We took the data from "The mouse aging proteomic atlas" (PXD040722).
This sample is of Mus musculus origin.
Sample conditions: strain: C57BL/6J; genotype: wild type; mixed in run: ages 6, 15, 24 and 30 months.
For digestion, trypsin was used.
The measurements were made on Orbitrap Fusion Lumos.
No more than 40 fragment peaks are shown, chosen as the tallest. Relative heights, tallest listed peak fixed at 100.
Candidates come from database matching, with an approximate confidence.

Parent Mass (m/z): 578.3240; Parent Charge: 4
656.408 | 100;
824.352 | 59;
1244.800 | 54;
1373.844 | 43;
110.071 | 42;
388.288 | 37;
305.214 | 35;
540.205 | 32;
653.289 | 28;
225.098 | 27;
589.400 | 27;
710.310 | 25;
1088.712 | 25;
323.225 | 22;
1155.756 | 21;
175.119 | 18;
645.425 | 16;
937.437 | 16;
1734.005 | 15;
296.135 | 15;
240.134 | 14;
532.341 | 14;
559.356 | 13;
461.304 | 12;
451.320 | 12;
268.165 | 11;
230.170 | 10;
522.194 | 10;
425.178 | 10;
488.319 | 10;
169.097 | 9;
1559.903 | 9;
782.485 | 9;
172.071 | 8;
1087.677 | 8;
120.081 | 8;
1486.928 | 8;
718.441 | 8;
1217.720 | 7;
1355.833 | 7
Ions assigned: 110.071 (immonium H), 169.097 (int(PA)), 172.071 (int(GN)), 175.119 (y1), 225.098 (b2), 268.165 (int(PAV)), 296.135 (b3), 305.214 (cleaved tag), 425.178 (b4), 488.319 (y4), 522.194 (b5-18), 540.205 (b5), 559.356 (y5), 589.400 (int(GVK(tmtpro))), 653.289 (b6), 656.408 (y6), 710.310 (b7), 718.441 (int(EGVK(tmtpro))), 824.352 (b8), 937.437 (b9), 1088.712 (y7), 1244.800 (y9), 1355.833 (y10-18), 1373.844 (y10), 1486.928 (y11)
Top candidate: SHAEDLGNLEGVK(tmtpro)PAVLTR
Confidence in the match: 99%
Modifications: a TMTpro tag on K13
Bonds covered: 14 of 18
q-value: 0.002
From protein: Band 3 anion transport protein (Slc4a1, P04919)
Observed mass: 2309.267 Da
Order taken from the database: S1-H2, G11-V12, V16-T18